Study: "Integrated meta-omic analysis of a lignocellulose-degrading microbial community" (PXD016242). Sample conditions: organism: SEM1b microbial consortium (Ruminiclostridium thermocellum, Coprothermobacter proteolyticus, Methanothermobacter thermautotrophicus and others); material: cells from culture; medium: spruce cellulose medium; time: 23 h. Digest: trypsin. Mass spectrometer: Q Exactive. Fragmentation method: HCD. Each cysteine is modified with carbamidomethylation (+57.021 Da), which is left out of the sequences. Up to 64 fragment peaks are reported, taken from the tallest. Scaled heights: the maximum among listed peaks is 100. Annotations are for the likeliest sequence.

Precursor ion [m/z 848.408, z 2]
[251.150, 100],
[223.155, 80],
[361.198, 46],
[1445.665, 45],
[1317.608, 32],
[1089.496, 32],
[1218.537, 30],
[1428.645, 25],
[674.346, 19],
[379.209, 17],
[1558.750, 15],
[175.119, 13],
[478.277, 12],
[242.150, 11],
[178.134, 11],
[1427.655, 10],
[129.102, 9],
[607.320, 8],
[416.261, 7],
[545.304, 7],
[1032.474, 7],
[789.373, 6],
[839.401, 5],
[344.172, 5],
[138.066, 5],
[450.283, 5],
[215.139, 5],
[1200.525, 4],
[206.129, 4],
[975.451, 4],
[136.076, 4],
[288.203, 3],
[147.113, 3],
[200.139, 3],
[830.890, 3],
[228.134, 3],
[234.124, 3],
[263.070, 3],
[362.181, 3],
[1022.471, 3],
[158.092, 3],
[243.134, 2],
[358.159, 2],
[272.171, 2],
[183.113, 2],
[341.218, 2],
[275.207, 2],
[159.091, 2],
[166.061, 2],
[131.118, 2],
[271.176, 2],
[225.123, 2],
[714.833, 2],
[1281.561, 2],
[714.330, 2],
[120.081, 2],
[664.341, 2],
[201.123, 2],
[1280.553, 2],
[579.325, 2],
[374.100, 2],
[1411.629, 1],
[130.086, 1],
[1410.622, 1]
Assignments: 175.12 (y1) | 288.20 (y2) | 416.26 (y3) | 545.30 (y4) | 674.35 (y5) | 789.37 (y6) | 975.45 (y7) | 1032.47 (y8) | 1089.50 (y9) | 1218.54 (y10) | 1317.61 (y11) | 1445.67 (y12) | 1558.75 (y13) | 251.15 (b2) | 379.21 (b3) | 478.28 (b4) | 607.32 (b5) | 664.34 (b6) | 1022.47 (b9) | 1280.55 (b11) | 158.09 (y1-17) | 271.18 (y2-17) | 1200.53 (y10-18) | 1427.66 (y12-18) | 1428.65 (y12-17) | 714.33 (y12-18(2+)) | 361.20 (b3-18) | 362.18 (b3-17) | 223.16 (a2) | 450.28 (a4) | 579.33 (a5) | 839.40 (precursor-18(2+)) | 200.14 (int. QV-28) | 228.13 (int. QV) | 242.15 (int. LQ) | 341.22 (int. LQV) | 159.09 (imm. W) | 714.83 (y12-18(2+) 13C) | 1281.56 (b11 13C)
What it could be:
#1 HLQVEGGWDEEQLR, probability 99%
Bonds covered: 13 of 13
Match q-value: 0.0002
Organism: Coprothermobacter proteolyticus
Order taken from the database: none